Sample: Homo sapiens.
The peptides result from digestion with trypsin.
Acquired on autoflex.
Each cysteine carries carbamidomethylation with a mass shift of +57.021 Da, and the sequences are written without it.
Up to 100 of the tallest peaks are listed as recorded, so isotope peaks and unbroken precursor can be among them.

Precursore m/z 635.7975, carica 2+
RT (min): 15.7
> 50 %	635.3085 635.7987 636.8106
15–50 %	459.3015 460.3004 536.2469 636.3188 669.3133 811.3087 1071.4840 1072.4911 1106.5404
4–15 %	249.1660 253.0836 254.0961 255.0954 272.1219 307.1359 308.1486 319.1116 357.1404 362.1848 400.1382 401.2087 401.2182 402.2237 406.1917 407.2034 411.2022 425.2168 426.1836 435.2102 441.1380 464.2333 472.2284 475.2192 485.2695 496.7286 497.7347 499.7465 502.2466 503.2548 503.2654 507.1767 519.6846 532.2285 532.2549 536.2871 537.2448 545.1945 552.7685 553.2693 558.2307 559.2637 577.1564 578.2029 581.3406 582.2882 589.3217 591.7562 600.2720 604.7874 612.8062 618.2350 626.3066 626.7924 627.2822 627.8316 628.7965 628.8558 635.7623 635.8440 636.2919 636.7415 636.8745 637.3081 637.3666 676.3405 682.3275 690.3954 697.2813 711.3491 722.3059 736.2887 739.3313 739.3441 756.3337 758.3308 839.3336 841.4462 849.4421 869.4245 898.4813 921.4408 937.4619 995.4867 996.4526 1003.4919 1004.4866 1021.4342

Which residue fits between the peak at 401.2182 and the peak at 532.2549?
The peaks are 131.0367 apart, matching methionine (M) with residue mass 131.0405.

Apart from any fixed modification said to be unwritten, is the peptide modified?
No reportable modification.

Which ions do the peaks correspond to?
y3 (401.2182), y4 (532.2549), y5 (669.3133), y7 (869.4245), y7²⁺ (435.2102), y9 (1071.4840), y9²⁺ (536.2469), y10²⁺ (600.2720), b7 (739.3313), y10-NH3²⁺ (591.7562), b7-NH3 (722.3059), b9-H2O²⁺ (475.2192), prec-H2O²⁺ (626.7924), prec-NH3²⁺ (627.2822), y9 iso1 (1072.4911)

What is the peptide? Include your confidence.
AQDSSLHMPER [confident]